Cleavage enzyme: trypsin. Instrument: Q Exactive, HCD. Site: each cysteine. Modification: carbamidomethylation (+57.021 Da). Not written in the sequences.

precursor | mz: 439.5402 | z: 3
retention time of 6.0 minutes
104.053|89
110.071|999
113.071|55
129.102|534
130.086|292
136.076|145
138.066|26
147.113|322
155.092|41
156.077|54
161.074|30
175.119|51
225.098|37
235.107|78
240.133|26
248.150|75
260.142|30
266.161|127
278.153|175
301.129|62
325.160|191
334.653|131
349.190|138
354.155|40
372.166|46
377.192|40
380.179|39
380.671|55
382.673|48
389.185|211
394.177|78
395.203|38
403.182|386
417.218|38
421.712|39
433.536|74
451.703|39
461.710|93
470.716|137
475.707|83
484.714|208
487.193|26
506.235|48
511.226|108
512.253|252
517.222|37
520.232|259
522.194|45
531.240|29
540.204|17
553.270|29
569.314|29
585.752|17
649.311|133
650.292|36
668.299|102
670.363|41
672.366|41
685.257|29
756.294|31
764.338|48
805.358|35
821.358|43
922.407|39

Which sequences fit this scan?
HKETGN(+0.98)HYAMK
Est. probability: 0.99

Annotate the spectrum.
147.113 -> y1 +K; 278.153 -> y2 +M; 349.190 -> y3 +A; 512.253 -> y4 +Y; 649.311 -> y5 +H; 325.160 -> y5++; 764.338 -> y6 +N(+0.98); 382.673 -> y6++; 821.358 -> y7 +G; 922.407 -> y8 +T; 461.710 -> y8++; 266.161 -> b2 +HK; 395.203 -> b3 +E; 553.270 -> b5 +TG; 668.299 -> b6 +N(+0.98); 334.653 -> b6++; 805.358 -> b7 +H; 403.182 -> b7++; 484.714 -> b8++ +Y; 520.232 -> b9++ +A; 585.752 -> b10++ +M; 129.102 -> y1-H2O; 130.086 -> y1-NH3; 260.142 -> y2-H2O; 517.222 -> y9-H2O++; 248.150 -> b2-H2O; 377.192 -> b3-H2O; 650.292 -> b6-H2O; 394.177 -> b7-H2O++; 475.707 -> b8-H2O++; 511.226 -> b9-H2O++; 433.536 -> parent-H2O+++; 235.107 -> YA internal; 301.129 -> HY internal; 372.166 -> HYA internal; 487.193 -> N(+0.98)HYA internal; 104.053 -> M immonium; 110.071 -> H immonium; 136.076 -> Y immonium

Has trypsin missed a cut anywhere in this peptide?
1, namely after K2.

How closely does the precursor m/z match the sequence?
Calculated m/z 439.5399 implies an error of +0.6 ppm.

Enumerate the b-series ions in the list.
b2, b3, b5, b6, b7, b8, b9 and b10.

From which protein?
cAMP-dependent protein kinase catalytic subunit alpha (PRKACA, P17612), residues 63 to 73.